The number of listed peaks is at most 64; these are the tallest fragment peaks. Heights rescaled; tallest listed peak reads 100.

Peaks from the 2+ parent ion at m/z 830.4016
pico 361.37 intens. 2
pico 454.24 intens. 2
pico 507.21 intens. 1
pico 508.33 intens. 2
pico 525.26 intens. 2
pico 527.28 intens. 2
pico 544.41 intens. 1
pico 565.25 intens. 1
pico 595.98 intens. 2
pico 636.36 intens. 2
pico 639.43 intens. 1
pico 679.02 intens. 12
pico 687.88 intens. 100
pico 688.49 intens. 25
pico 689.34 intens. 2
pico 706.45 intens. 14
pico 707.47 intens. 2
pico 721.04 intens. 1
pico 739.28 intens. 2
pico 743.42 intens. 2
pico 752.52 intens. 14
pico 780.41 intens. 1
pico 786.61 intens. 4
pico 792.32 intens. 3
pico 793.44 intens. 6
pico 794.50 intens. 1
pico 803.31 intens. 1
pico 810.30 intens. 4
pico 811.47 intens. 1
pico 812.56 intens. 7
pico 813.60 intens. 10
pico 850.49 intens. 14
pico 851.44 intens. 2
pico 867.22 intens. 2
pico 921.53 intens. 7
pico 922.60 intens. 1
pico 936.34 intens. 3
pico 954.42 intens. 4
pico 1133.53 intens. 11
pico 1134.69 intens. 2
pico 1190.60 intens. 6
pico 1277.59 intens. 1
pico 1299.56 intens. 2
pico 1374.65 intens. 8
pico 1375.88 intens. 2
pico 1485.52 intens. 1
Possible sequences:
1. GVEPSGPDAGSPTFSVR	99%
Chemical formula: C71H110N20O26; Theoretical neutral mass: 1658.7900 Da; Error: -0.8 ppm; Intensity explained: 76%; Cleavages seen: 10 of 16; Order taken from the database: G1-V2, P4-S5, P7-D8, P12-T13, S15-R17
Labelled peaks: y3 361.37; y4 508.33; b6 527.28; y12++ 595.98; y14-H2O++ 679.02; y14++ 687.88; y6 706.45; y6 isotope 707.47; b8 739.28; y15++ 752.52; b9-H2O 792.32; y7 793.44; y7 isotope 794.50; b9 810.30; b9 isotope 811.47; y8 850.49; y8 isotope 851.44; y9 921.53; y9 isotope 922.60; b11-H2O 936.34; b11 954.42; y11 1133.53; y11 isotope 1134.69; y12 1190.60; b14 1299.56; y14 1374.65

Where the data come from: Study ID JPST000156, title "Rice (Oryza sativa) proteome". Sample from Oryza sativa. Sample conditions: material: undifferentiated cultured cells; extract: tryptic digest. The sample was digested using trypsin. Measured on LTQ Orbitrap. Low-resolution MS/MS; allow 0.5 m/z on fragment masses.